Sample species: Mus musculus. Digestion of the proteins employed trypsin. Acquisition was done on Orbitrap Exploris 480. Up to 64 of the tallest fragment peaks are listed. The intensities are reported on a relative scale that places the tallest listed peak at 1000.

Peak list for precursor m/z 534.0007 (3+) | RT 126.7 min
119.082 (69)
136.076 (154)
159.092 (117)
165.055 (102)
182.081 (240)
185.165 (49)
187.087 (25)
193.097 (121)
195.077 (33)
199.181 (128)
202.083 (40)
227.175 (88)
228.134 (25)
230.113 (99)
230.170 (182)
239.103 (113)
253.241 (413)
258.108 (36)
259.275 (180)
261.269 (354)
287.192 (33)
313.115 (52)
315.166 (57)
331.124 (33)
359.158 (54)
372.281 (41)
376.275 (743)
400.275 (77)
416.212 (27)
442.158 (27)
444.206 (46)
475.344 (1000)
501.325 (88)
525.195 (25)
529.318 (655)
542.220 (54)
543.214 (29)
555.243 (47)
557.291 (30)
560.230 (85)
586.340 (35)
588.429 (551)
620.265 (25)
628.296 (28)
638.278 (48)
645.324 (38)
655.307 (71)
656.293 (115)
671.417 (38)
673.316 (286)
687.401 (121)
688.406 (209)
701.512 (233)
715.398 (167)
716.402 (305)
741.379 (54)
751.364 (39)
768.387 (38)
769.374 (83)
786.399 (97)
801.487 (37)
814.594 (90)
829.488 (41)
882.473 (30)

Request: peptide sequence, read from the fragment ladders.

The precursor appears at m/z 534.0007 with charge 3+; its neutral mass is 1598.980 Da.

The y-ion series, read from the C-terminus, with a start of 19.018 (water plus a proton):
y1 376.275: +357.257 = K(+229.16)
y2 475.344: +99.069 = V
y3 588.429: +113.085 = L/I
y4 701.512: +113.083 = L/I
y5 814.594: +113.082 = L/I
From the end of the y ladder to the whole peptide (MH+): 785.39 = unidentified residues

From the N-terminus, the b series, with one proton (1.007) as its origin:
b2 230.113: +229.106 = possibly Q + T (order not shown)
b3 359.158: +129.045 = E
b5 560.230: +201.072 = possibly N + S (order not shown)
b6 673.316: +113.086 = L/I
b7 786.399: +113.083 = L/I

Putting the steps together: [229.106 Da]E[201.072 Da]LLLLLVK(+229.16). This is not a full sequence. Each L may be isoleucine.

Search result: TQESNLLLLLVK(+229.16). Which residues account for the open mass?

TQ accounts for the 229.106 gap (calc. 229.106).
SN accounts for the 201.072 gap (calc. 201.075).
Whole peptide: calculated 1598.981 Da, measured 1598.980.

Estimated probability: 99%
Interpreted peaks: 475.344 = y2 | 376.275 = y1 | 588.429 = y3 | 673.316 = b6 | 701.512 = y4 | 230.170 = tag ion | 199.181 = internal-LL-CO | 656.293 = b6-NH3 | 230.113 = b2 | 786.399 = b7 | 814.594 = y5 | 227.175 = internal-LL | 560.230 = b5 | 769.374 = b7-NH3 | 655.307 = b6-H2O | 315.166 = internal-SNL | 359.158 = b3 | 542.220 = b5-H2O | 313.115 = internal-ESN-H2O | 444.206 = internal-ESNL | 202.083 = internal-SN | 645.324 = a6 | 768.387 = b7-H2O | 258.108 = internal-QE | 331.124 = internal-ESN | 228.134 = internal-NL